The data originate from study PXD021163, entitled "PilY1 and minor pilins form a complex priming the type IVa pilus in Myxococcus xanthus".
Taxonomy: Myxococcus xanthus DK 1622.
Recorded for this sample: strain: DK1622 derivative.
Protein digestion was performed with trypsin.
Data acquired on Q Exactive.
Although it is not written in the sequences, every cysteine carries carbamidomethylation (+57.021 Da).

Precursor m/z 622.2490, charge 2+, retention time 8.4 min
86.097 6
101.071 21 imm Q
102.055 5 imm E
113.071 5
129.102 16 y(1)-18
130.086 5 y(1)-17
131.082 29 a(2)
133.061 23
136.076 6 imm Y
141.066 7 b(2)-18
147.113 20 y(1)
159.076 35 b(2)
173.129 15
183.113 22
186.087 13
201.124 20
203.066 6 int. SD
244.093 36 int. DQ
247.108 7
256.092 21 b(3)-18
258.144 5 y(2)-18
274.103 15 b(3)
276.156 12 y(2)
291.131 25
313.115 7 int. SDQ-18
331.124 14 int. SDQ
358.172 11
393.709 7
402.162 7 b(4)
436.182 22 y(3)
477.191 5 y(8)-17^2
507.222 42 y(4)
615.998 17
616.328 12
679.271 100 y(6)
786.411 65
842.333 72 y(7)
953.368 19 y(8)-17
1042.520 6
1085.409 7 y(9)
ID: ASDQYGDACEK (prob. 0.99)
PTMs: only the fixed ones
Formula: C49H74N14O22S
Error: +0.9 ppm
Matched intensity: 68%
Protein match: Methionine--tRNA ligase (metG, Q1D8K2)